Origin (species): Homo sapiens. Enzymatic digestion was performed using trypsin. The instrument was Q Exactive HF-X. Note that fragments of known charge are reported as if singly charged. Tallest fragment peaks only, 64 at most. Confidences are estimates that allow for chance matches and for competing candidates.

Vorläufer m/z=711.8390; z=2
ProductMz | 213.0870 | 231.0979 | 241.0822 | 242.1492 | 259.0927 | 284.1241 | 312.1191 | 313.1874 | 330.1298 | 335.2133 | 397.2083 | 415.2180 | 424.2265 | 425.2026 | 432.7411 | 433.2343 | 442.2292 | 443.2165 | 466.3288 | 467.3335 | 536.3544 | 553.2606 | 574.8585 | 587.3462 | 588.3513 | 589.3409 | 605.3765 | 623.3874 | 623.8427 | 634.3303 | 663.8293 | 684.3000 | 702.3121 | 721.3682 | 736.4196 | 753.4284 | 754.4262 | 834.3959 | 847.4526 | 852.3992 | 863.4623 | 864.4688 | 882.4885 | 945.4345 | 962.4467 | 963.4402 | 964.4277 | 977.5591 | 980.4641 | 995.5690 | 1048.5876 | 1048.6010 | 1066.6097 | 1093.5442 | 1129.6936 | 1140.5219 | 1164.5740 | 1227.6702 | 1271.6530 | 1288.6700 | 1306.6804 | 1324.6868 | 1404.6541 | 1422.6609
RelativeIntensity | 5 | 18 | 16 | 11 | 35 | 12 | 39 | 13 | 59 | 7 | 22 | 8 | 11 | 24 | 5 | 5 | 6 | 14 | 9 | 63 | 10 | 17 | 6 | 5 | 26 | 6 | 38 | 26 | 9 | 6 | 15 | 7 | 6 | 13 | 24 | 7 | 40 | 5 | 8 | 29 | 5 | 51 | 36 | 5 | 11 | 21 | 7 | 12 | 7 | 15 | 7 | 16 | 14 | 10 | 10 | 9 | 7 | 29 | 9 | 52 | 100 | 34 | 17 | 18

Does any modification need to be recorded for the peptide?
Yes: phosphorylation on S8, a heavy SILAC label on R11 and a SILAC label on K12.

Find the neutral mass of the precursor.
Take the m/z, subtract 1.00728, multiply what remains by 2, and you get 1421.663 Da.

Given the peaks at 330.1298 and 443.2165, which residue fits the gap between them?
For a gap of 113.0867, the match is leucine or isoleucine (L/I), with residue mass 113.0841.

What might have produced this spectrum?
EEALQMSS[+79.9663]PGR[+6.0201]K[+4.0251] - 0.99

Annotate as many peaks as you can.
467.3335 y4, 330.1298 b3, 754.4262 y7-H3PO4, 312.1191 b3-H2O, 882.4885 y8-H3PO4, 259.0927 b2, 852.3992 y7, 623.3874 y6-H3PO4, 425.2026 b4-H2O, 963.4402 y8-NH3, 1422.6609 prec, 231.0979 a2, 553.2606 b5-H2O, 241.0822 b2-H2O, 995.5690 y9-H3PO4, 1066.6097 y10-H3PO4, 443.2165 b4, 721.3682 y6, 313.1874 internal-ALQ, 962.4467 y8-H2O, 242.1492 internal-LQ, 536.3544 y5-H3PO4, 1093.5442 y9, 415.2180 a4, 1164.5740 y10, 684.3000 b6-H2O, 980.4641 y8, 964.4277 y8-NH3 13C, 702.3121 b6, 634.3303 y5, 442.2292 internal-EALQ, 834.3959 y7-H2O

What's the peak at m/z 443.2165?
m/z 443.2165 corresponds to b4, i.e. the first 4 residues (EEAL), charge 1+.

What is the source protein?
Putative Polycomb group protein ASXL2 (ASXL2, Q76L83), residues 433 to 444.

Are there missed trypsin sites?
Count: 0.